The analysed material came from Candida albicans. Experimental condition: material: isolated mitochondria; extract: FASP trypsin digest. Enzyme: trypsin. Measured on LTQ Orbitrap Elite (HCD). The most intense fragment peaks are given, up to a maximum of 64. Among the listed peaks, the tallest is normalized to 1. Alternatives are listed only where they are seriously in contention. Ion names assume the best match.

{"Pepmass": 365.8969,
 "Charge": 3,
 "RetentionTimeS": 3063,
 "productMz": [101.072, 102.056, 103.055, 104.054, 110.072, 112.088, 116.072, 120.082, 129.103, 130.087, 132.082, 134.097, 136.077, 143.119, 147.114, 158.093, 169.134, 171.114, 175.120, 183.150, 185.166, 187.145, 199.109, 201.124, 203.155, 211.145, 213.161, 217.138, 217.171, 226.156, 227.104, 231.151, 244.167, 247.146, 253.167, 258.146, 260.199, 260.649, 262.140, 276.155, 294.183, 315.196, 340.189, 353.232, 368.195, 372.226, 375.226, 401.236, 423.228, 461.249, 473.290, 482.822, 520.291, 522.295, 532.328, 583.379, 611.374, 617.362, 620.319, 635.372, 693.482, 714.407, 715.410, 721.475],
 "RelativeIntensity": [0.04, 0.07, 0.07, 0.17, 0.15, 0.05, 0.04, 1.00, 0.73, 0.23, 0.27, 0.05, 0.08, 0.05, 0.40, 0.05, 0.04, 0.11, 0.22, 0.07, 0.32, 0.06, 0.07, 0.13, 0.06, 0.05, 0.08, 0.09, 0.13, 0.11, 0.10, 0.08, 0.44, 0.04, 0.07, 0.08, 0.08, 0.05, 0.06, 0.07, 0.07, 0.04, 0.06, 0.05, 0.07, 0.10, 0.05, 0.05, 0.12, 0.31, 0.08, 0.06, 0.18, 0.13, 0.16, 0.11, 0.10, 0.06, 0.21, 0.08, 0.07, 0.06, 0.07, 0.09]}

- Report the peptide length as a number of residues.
  10 amino acid residues.

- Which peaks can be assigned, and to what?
  104.05  M immonium
112.09  R-NH3 immonium
129.10  y1-H2O+
130.09  y1-NH3+
147.11  y1+
201.12  b3++
217.14  a2+
226.16  y2-H2O+
244.17  y2+
372.23  y4+
401.24  b3+
482.82  y9++
583.38  a5+
611.37  b5+

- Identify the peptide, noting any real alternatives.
  MIRPIIGAPK
Reliability: 99%
Runners-up: none